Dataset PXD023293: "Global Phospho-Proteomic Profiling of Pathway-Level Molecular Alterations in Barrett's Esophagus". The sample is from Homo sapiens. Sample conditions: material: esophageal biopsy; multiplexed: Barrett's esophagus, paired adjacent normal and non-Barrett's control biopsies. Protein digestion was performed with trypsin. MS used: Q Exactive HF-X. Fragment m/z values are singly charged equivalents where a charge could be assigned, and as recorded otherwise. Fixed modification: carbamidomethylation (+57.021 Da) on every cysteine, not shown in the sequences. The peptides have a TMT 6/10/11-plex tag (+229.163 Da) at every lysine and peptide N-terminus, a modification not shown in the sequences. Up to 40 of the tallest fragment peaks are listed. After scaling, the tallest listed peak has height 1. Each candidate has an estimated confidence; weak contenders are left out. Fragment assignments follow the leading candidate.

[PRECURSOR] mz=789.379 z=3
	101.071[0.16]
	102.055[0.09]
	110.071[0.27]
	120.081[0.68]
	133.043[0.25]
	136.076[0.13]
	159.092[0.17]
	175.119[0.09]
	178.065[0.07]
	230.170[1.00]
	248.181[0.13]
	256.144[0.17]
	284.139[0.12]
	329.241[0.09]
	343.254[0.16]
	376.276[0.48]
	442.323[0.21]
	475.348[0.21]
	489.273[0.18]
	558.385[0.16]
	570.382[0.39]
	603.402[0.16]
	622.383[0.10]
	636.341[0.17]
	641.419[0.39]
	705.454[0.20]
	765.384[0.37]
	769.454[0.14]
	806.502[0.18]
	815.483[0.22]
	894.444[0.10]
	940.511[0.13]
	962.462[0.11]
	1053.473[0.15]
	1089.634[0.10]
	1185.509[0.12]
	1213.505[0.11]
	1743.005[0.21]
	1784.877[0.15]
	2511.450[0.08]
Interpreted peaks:
101.071	imm Q
102.055	imm E
120.081	imm F
133.043	imm C(cam)
159.092	imm W
230.170	whole tag
329.241	b1
376.276	y1
475.348	y2
489.273	b2
558.385	y3-64
622.383	y3
636.341	b3
705.454	y4-64
765.384	b4
769.454	y4
806.502	y5-64
1053.473	b6
1089.634	y7-64
1185.509	a7
1213.505	b7
Best candidate: VCFEQCCPWTFM[Oxidation]VK
Confidence: very strong
Formula: C100[13C]8H162N22[15N]2O27S4 | Calculated mass: 2365.1133 Da | Share of listed intensity explained: 61% | Bonds covered: 10 of 13 | Source protein: Insulin growth factor-like family member 1 (IGFL1, Q6UW32) | Position in protein: 76-89 | Precursor neutral mass: 2365.115 Da